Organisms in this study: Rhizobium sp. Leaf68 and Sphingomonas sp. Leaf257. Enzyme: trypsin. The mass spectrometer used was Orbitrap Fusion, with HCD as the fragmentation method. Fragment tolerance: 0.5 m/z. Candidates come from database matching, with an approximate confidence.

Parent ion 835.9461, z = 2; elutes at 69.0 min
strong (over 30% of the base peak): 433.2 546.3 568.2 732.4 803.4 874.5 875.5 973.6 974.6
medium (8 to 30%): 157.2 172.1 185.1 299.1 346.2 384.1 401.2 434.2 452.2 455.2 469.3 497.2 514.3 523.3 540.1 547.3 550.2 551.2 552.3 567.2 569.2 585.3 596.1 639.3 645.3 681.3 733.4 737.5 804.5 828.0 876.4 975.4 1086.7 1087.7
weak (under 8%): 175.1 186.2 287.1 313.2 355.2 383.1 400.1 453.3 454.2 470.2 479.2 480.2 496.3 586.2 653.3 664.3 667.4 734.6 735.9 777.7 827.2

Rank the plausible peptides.
#1 AINGNDIVAASVLSGNR [99%]

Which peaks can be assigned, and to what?
874.5 -> y9 | 973.6 -> y10 | 875.5 -> y9 13C | 732.4 -> y7 | 803.4 -> y8 | 974.6 -> y10 13C | 433.2 -> y4 | 568.2 -> b6-17 | 546.3 -> y5 | 157.2 -> a2 or y1-18 | 185.1 -> b2 | 645.3 -> y6 | 733.4 -> y7 13C | 585.3 -> b6 | 804.5 -> y8 13C | 1086.7 -> y11 | 569.2 -> b6-17 13C | 567.2 -> b6-18 | 299.1 -> b3 | 681.3 -> b7-17 | 434.2 -> y4 13C | 1087.7 -> y11 13C | 547.3 -> y5 13C | 346.2 -> y3 | 452.2 -> b5-18 | 175.1 -> y1 | 586.2 -> b6 13C | 827.2 -> prec-18(2+)

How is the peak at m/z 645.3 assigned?
The ion observed at m/z 645.3 is y6. It represents the last 6 residues (VLSGNR), charge 1+.